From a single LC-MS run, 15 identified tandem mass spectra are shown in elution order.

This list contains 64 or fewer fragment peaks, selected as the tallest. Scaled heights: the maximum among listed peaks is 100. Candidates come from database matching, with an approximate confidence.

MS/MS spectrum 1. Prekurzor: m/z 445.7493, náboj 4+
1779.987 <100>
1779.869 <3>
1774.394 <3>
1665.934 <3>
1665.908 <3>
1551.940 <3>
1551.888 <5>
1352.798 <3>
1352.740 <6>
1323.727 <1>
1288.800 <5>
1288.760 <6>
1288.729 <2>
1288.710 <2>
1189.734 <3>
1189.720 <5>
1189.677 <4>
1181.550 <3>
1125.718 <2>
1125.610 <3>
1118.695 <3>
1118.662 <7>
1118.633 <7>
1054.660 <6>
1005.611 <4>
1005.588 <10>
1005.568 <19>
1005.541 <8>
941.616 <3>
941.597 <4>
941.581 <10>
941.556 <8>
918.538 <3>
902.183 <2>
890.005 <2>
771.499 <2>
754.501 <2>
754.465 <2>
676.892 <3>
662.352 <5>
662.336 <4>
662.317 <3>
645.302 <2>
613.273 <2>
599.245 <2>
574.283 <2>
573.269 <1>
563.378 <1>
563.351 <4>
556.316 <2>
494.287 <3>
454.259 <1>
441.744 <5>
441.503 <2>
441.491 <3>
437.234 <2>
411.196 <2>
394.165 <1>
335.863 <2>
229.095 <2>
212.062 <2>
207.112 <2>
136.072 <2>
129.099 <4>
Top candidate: NNAKYAISM[Oxidation]ARKIGAR
Match confidence: high
Calculated mass: 1778.9574 Da
Mass error: +6.0 ppm
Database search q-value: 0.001
From protein: Plastin-2 (LCP1, P13796)
Protein positions: 581-596
What each peak is: b(2) at 229.095, y(9)³⁺ at 335.863, b(4)-NH3 at 411.196, p-NH3⁴⁺ at 441.491, p-NH3⁴⁺ M+1 at 441.744, y(13)³⁺ at 494.287, b(6)-NH3 at 645.302, b(6) at 662.317, y(12)²⁺ at 676.892, y(7)-NH3 at 754.465, y(7) at 771.499, y(8) at 918.538, y(9)-CH4SO at 941.581, y(9) at 1005.568, y(10)-CH4SO at 1054.660, y(10) at 1118.633, y(11) at 1189.677, y(12)-CH4SO at 1288.760, y(12) at 1352.740, y(14) at 1551.888, y(15) at 1665.934, p at 1779.987

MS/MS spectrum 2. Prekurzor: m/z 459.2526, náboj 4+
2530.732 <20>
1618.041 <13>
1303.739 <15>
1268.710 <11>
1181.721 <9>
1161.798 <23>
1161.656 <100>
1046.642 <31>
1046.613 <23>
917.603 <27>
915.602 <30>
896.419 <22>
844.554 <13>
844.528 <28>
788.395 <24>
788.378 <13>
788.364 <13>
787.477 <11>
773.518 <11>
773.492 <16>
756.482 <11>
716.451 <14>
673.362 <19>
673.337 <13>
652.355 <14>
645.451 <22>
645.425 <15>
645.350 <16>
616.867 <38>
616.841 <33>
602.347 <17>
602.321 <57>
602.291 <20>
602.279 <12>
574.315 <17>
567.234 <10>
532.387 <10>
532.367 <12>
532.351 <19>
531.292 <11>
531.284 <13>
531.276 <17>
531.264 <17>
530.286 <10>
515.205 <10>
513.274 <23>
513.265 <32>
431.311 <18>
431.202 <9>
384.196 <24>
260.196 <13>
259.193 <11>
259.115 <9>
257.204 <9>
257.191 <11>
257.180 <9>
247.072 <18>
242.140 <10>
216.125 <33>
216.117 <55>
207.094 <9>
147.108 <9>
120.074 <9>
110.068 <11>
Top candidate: RSWTAADMAAQITKRK
Match confidence: high
Calculated mass: 1832.9679 Da
Mass error: +7.3 ppm
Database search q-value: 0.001
What each peak is: y(1) at 147.108, b(3)-NH3²⁺ at 207.094, y(3) at 431.311, b(4)-H2O at 513.265, b(4) at 531.264, y(4) at 532.351, b(5) at 602.291, y(11)²⁺ at 616.841, a(6) at 645.350, y(5) at 645.451, y(12)²⁺ at 652.355, b(6) at 673.337, y(6)-NH3 at 756.482, y(6) at 773.492, b(7) at 788.364, y(7) at 844.528, y(9) at 1046.613, y(10) at 1161.656, y(12) at 1303.739

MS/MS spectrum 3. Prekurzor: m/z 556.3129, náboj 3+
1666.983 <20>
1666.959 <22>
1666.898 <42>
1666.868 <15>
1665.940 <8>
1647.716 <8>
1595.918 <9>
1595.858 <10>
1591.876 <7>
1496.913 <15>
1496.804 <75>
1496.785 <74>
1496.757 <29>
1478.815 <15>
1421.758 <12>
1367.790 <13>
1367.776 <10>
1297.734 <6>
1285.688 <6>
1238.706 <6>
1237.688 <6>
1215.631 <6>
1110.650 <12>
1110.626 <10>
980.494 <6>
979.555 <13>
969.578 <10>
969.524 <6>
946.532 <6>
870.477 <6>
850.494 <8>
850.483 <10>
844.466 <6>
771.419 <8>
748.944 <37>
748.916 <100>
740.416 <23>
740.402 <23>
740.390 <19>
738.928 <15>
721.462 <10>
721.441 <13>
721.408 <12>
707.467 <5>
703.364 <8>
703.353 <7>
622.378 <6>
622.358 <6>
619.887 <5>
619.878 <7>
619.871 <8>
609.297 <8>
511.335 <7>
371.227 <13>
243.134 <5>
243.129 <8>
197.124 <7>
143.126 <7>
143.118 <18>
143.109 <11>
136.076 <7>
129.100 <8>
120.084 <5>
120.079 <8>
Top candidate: AVEEIRVVVRPVEDG
Match confidence: high
Calculated mass: 1665.9050 Da
Mass error: +7.1 ppm
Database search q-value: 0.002
From protein: Tumor protein p63-regulated gene 1-like protein (TPRG1L, Q5T0D9)
Protein positions: 74-88
What each peak is: a(2) at 143.118, y(11)²⁺ at 619.871, b(13)²⁺ at 738.928, y(13)-NH3²⁺ at 740.390, y(13)²⁺ at 748.916, y(7) at 771.419, y(8) at 870.477, y(9) at 969.524, y(11) at 1238.706, y(12) at 1367.776, y(13)-H2O at 1478.815, y(13) at 1496.804, b(14) at 1591.876, y(14) at 1595.858, p at 1666.898

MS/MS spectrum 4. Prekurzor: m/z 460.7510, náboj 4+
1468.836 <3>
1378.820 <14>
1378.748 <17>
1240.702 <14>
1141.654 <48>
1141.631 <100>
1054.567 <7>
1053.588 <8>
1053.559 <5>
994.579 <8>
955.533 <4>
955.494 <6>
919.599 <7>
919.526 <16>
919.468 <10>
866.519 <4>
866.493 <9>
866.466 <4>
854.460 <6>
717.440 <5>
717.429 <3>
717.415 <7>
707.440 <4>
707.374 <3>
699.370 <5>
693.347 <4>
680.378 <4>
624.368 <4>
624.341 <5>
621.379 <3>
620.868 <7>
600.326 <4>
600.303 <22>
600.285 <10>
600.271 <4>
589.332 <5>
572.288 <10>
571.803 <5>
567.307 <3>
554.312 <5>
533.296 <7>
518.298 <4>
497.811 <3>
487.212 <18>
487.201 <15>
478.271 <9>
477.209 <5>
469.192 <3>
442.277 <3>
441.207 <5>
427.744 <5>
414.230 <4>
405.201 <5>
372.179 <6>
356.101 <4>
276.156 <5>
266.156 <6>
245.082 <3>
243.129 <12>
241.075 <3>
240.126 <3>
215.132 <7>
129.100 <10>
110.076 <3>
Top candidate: LEEDIVSVTHKAIEKE
Match confidence: high
Calculated mass: 1838.9626 Da
Mass error: +6.7 ppm
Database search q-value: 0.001
From protein: Tax1-binding protein 1 (TAX1BP1, Q86VP1)
Protein positions: 234-249
What each peak is: a(2) at 215.132, b(2) at 243.129, internal ED at 245.082, y(2) at 276.156, b(3) at 372.179, y(3) at 405.201, y(11)³⁺ at 414.230, y(7)²⁺ at 427.744, internal KAIE at 442.277, b(4)-H2O at 469.192, y(8)²⁺ at 478.271, b(4) at 487.201, internal EEDI at 487.212, y(4) at 518.298, y(14)³⁺ at 533.296, y(5)-NH3 at 572.288, y(5) at 589.332, b(5) at 600.285, y(11)²⁺ at 620.868, y(11)²⁺ M+1 at 621.379, b(6) at 699.370, y(6) at 717.415, y(7) at 854.460, y(8) at 955.533, y(9) at 1054.567, y(10) at 1141.631, y(11) at 1240.702, y(13) at 1468.836

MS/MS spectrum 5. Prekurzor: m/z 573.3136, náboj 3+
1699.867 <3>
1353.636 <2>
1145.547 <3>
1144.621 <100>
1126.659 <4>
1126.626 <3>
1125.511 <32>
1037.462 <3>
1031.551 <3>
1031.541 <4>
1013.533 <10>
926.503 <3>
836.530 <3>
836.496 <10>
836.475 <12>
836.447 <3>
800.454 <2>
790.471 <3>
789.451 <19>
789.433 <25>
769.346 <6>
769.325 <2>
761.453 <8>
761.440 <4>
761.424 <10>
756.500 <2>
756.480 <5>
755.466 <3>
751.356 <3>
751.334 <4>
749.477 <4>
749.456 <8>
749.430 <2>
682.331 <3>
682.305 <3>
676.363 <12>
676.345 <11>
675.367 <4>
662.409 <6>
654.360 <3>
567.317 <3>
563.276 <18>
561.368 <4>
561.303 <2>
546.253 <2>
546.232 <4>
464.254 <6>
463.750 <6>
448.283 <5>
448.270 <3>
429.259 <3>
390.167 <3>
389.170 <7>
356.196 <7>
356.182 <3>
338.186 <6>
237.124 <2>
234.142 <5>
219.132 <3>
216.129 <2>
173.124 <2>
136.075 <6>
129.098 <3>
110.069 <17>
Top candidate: SKDSTYSLSSTLTLSK
Match confidence: fairly high
Calculated mass: 1716.8782 Da
Mass error: +23.7 ppm
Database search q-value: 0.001
What each peak is: imm. Y at 136.075, b(2) at 216.129, y(2) at 234.142, y(4) at 448.283, y(5) at 561.368, p-H2O³⁺ at 567.317, y(6) at 662.409, b(6) at 682.305, y(7) at 749.430, b(7)-H2O at 751.334, b(7) at 769.346, y(8) at 836.475, b(13)-H2O at 1353.636

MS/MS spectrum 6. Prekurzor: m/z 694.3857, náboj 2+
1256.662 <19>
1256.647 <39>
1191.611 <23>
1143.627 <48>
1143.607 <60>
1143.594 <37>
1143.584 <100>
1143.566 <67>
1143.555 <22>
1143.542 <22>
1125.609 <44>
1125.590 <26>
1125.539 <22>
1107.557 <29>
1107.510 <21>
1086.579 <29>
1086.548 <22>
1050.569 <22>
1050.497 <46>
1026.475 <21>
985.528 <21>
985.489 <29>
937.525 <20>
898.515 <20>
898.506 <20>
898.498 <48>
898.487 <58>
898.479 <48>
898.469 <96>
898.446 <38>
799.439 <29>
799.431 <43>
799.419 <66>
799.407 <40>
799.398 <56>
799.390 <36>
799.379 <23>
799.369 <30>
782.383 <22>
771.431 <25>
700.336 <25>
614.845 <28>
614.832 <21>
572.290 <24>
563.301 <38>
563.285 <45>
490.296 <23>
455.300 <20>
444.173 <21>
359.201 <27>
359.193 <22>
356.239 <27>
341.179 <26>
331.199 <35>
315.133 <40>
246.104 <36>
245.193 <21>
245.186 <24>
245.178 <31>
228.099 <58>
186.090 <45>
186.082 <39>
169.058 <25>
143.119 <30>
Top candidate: GQEEKAGVVSTGLI
Match confidence: high
Calculated mass: 1386.7355 Da
Mass error: +15.4 ppm
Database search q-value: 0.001
What each peak is: b(2)-NH3 at 169.058, b(2) at 186.090, y(2) at 245.186, b(3) at 315.133, internal STGL at 359.193, b(4) at 444.173, y(5) at 490.296, b(12)-H2O²⁺ at 563.285, b(7) at 700.336, b(8)-NH3 at 782.383, b(8) at 799.398, b(9) at 898.469, b(10) at 985.489, b(11) at 1086.548, b(12)-H2O at 1125.539, b(12) at 1143.566, b(13) at 1256.647

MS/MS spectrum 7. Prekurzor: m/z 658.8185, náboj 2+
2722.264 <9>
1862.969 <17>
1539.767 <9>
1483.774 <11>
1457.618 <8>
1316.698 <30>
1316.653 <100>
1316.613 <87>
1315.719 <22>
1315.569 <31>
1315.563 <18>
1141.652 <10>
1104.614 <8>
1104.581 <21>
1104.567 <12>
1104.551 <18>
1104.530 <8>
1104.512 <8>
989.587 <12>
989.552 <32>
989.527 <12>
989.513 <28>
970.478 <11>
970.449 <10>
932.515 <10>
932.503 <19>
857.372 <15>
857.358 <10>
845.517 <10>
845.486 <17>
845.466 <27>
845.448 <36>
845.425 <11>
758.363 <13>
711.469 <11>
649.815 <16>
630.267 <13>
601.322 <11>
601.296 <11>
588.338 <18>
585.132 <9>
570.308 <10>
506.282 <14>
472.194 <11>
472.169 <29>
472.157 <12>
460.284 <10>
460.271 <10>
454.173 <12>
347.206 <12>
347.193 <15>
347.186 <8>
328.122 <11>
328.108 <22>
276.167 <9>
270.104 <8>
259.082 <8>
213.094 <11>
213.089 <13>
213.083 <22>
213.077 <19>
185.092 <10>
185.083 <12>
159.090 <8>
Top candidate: DPDGSWAQIAEK
Match confidence: high
Calculated mass: 1315.6044 Da
Mass error: +13.7 ppm
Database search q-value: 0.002
From protein: Immunoglobulin superfamily member 8 (IGSF8, Q969P0)
Protein positions: 278-289
What each peak is: imm. W at 159.090, a(2) at 185.092, b(2) at 213.089, b(3) at 328.108, y(3) at 347.193, b(5)-H2O at 454.173, y(4) at 460.271, b(5) at 472.169, y(5)-H2O at 570.308, y(5) at 588.338, y(11)²⁺ at 601.296, p-H2O²⁺ at 649.815, y(7) at 845.448, b(8) at 857.358, y(8) at 932.503, b(9) at 970.449, y(9) at 989.513, y(10) at 1104.530, p at 1316.613

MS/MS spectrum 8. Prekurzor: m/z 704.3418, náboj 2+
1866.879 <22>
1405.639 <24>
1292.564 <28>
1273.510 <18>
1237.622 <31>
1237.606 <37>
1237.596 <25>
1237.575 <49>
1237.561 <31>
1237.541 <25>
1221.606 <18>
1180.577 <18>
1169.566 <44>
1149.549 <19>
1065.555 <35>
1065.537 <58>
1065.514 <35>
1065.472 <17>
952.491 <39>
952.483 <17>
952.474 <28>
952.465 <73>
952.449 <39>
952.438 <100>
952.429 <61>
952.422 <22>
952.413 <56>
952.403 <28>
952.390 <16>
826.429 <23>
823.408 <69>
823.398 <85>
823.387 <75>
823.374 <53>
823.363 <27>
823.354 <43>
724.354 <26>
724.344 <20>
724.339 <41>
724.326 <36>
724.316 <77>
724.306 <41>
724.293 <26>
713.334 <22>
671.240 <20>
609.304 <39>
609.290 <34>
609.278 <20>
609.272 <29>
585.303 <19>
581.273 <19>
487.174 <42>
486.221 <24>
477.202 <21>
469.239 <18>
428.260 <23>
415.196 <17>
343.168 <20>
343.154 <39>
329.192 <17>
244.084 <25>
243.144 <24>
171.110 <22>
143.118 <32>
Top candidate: VAGDLEVDCYRAP
Match confidence: high
Calculated mass: 1406.6500 Da
Mass error: +13.5 ppm
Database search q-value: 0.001
From protein: TNF receptor-associated factor 1 (TRAF1, Q13077)
Protein positions: 156-168
What each peak is: a(2) at 143.118, b(2) at 171.110, b(4) at 343.168, b(6) at 585.303, y(5) at 609.278, y(6) at 724.306, y(7) at 823.374, y(8) at 952.422, b(10) at 1065.472, y(9) at 1065.514, y(10) at 1180.577, b(11) at 1221.606, y(11) at 1237.561, b(12) at 1292.564

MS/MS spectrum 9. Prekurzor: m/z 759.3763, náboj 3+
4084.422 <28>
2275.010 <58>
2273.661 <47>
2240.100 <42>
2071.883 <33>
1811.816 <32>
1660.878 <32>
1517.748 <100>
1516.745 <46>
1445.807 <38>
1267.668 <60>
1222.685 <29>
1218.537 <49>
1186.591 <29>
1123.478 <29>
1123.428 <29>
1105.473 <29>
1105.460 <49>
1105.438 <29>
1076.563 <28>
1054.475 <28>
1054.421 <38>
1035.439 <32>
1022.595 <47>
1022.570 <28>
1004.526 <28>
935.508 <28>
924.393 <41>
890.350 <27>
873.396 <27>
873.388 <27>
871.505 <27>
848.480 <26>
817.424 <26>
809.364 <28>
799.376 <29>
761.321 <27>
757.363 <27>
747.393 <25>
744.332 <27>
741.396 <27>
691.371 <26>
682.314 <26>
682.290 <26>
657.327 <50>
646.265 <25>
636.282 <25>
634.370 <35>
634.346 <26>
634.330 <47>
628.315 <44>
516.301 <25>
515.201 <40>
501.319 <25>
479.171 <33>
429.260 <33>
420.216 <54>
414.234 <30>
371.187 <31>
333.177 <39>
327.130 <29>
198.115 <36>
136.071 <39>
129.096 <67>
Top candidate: EQDSKDSTYSLSSTLTLSKAD
Match confidence: fairly high
Calculated mass: 2275.0703 Da
Mass error: +16.1 ppm
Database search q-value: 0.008
What each peak is: y(3) at 333.177, y(4) at 420.216, y(6) at 634.346, y(8) at 848.480, b(8)-H2O at 873.388, y(9) at 935.508, y(10)-H2O at 1004.526, y(10) at 1022.570, b(9) at 1054.421, b(10)-H2O at 1123.478, y(12) at 1222.685

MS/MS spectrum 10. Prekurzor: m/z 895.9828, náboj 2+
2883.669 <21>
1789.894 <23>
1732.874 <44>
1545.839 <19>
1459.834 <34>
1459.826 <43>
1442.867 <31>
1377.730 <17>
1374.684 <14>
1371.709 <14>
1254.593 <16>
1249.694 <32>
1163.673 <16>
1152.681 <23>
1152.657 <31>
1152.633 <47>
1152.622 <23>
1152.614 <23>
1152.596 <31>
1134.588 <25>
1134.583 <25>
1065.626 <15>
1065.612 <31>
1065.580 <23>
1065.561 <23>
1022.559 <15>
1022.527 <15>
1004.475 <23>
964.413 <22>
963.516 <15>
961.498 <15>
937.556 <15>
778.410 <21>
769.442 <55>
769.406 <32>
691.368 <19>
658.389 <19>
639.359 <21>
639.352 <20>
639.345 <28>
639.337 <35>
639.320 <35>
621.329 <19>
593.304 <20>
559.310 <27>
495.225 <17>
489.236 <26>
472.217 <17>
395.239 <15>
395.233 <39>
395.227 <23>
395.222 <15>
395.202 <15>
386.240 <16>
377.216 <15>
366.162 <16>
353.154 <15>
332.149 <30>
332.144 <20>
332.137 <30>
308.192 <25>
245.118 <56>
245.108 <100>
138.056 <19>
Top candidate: DKGLGGLQPAQSPPLSPE
Match confidence: fairly high
Calculated mass: 1789.9210 Da
Mass error: +16.8 ppm
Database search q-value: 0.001
From protein: Reduced folate transporter (SLC19A1, P41440)
Protein positions: 488-505
What each peak is: y(2) at 245.118, y(3) at 332.144, internal SPPL at 395.233, y(6)-H2O at 621.329, y(6) at 639.337, b(8) at 769.406, y(10)-H2O at 1004.475, y(10) at 1022.527, b(11) at 1065.561, b(12)-H2O at 1134.588, b(12) at 1152.596, b(13) at 1249.694, y(14) at 1377.730, b(15) at 1459.826

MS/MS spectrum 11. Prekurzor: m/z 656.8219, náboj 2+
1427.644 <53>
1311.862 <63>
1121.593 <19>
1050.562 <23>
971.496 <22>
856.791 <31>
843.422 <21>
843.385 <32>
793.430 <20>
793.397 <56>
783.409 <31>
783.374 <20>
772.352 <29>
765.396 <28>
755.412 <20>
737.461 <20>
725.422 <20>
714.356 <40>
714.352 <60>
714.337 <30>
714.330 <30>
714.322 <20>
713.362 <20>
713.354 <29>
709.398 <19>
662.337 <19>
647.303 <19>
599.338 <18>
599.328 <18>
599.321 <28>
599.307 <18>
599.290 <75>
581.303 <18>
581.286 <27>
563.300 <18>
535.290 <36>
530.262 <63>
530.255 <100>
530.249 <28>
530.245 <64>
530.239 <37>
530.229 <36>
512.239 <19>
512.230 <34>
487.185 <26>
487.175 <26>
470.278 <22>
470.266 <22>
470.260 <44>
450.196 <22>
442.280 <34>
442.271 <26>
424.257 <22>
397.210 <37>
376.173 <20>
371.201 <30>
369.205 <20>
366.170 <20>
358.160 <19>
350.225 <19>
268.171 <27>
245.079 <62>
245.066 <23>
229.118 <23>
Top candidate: LDAGLEPSPGLED
Match confidence: high
Calculated mass: 1311.6194 Da
Mass error: +7.5 ppm
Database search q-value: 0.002
From protein: Interleukin-21 receptor (IL21R, Q9HBE5)
Protein positions: 404-416
What each peak is: b(2) at 229.118, y(2)-H2O at 245.079, y(3)-H2O at 358.160, y(3) at 376.173, internal GLEP at 397.210, a(5) at 442.271, b(5) at 470.260, y(5)-H2O at 512.239, y(5) at 530.245, b(6)-H2O at 581.286, b(6) at 599.307, y(7) at 714.330, b(8)-H2O at 765.396, b(8) at 783.374, y(8) at 843.385, b(11) at 1050.562

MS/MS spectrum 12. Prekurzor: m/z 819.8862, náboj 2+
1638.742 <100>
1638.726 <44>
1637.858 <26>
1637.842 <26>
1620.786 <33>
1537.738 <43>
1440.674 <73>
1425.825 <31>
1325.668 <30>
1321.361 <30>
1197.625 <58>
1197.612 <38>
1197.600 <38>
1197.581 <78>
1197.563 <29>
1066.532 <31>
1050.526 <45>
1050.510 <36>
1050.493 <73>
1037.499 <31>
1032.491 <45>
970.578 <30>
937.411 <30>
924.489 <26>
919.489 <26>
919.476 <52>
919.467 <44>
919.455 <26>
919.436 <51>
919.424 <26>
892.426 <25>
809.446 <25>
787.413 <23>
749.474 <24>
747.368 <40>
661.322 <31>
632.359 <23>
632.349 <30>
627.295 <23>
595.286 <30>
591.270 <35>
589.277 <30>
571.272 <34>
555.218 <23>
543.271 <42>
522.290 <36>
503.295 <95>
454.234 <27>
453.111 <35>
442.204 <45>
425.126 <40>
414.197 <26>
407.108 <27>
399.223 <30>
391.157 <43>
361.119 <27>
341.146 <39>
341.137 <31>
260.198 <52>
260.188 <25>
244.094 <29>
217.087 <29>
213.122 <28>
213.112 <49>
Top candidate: TPDQFMTADETRNL
Match confidence: high
Calculated mass: 1637.7355 Da
Mass error: +13.6 ppm
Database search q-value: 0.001
From protein: CD44 antigen (CD44, P16070)
Protein positions: 720-733
What each peak is: b(4) at 442.204, y(4) at 503.295, b(5)-H2O at 571.272, b(5) at 589.277, y(5) at 632.349, y(6) at 747.368, b(8) at 892.426, y(8) at 919.455, y(9)-H2O at 1032.491, y(9) at 1050.493, y(10) at 1197.563, y(11) at 1325.668, y(12) at 1440.674, y(13) at 1537.738

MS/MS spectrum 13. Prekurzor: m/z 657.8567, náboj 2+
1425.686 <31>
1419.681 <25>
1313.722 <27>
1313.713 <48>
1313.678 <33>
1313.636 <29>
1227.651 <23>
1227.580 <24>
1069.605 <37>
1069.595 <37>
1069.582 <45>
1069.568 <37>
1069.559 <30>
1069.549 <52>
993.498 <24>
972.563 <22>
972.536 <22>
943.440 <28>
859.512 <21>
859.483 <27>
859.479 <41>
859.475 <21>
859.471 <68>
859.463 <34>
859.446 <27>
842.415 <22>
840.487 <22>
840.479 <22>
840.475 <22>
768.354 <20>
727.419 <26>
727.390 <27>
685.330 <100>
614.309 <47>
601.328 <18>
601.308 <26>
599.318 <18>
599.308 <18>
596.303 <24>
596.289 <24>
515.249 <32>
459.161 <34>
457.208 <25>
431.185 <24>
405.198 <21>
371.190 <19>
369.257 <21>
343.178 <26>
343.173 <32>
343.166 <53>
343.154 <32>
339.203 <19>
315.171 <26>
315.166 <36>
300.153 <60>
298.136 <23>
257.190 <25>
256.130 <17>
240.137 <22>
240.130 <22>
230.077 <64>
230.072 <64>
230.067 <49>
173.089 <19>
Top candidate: DGGLIGAEEKVIN
Match confidence: fairly high
Calculated mass: 1313.6827 Da
Mass error: +12.3 ppm
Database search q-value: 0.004
From protein: Amyloid beta precursor like protein 2 (APLP2, Q06481)
Protein positions: 632-644
What each peak is: b(3) at 230.077, a(4) at 315.166, b(4) at 343.166, y(8) at 859.446, y(9) at 972.536, b(11) at 1069.549

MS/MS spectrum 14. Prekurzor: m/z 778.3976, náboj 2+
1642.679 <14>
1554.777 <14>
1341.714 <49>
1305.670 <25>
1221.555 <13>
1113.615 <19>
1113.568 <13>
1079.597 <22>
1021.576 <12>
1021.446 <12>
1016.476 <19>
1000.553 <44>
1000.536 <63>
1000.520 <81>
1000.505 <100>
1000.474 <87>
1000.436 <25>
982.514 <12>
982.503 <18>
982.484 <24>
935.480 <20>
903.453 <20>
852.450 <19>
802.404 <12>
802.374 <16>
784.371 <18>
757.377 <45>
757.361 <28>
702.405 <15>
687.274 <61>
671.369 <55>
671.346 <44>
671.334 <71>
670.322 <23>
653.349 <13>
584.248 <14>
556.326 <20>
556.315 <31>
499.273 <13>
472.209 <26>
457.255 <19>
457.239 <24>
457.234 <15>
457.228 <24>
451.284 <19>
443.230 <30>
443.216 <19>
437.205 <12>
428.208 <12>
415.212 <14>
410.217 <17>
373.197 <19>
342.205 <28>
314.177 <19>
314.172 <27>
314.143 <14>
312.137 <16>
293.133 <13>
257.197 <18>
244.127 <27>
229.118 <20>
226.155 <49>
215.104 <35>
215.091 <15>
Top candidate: VDVELPTMPKDSPQ
Match confidence: high
Calculated mass: 1554.7600 Da
Mass error: +13.3 ppm
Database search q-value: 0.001
From protein: Interferon alpha/beta receptor 2 (IFNAR2, P48551)
Protein positions: 373-386
What each peak is: b(2) at 215.104, y(2) at 244.127, y(3)-NH3 at 314.143, b(3) at 314.172, internal VEL at 342.205, b(4) at 443.216, internal LPTM at 443.230, internal DVEL at 457.228, b(5) at 556.315, b(6) at 653.349, internal PTMPKD at 670.322, y(6) at 671.334, y(7)-H2O at 784.371, y(7) at 802.374, y(8) at 903.453, b(9) at 982.484, y(9) at 1000.474, y(10) at 1113.568, y(12) at 1341.714

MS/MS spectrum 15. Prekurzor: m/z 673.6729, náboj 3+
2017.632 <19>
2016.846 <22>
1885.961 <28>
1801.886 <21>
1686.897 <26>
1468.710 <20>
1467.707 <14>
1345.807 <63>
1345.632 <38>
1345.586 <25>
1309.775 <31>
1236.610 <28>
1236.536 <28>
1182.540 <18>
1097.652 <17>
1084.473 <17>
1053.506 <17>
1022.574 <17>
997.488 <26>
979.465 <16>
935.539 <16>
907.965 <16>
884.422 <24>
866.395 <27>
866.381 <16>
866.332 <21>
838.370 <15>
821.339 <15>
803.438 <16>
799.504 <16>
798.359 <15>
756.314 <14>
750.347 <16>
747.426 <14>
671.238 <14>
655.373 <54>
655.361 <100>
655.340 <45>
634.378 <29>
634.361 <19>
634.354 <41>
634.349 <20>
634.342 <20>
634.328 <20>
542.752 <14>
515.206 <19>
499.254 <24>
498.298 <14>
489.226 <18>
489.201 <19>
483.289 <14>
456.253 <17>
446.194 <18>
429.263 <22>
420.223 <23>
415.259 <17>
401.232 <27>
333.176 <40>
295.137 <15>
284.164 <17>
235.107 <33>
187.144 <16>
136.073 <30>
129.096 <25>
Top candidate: DSKDSTYSLSSTLTLSKAD
Match confidence: high
Calculated mass: 2017.9692 Da
Mass error: +13.7 ppm
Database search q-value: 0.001
What each peak is: imm. Y at 136.073, y(3) at 333.176, internal LTLS at 415.259, y(4) at 420.223, b(4) at 446.194, b(5)-H2O at 515.206, b(10)²⁺ at 542.752, y(6) at 634.342, y(7) at 747.426, b(8)-H2O at 866.332, b(17)²⁺ at 907.965, y(9) at 935.539, b(9)-H2O at 979.465, b(9) at 997.488, y(10) at 1022.574, b(10) at 1084.473, b(14)-H2O at 1468.710, b(18) at 1885.961

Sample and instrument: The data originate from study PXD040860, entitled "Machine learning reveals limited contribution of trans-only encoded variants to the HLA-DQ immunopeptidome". This sample is of Homo sapiens origin. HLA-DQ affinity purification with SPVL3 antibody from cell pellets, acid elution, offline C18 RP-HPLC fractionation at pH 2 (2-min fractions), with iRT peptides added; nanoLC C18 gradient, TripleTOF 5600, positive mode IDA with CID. The analysis was done without digesting the sample with a protease. Acquired on TripleTOF 5600.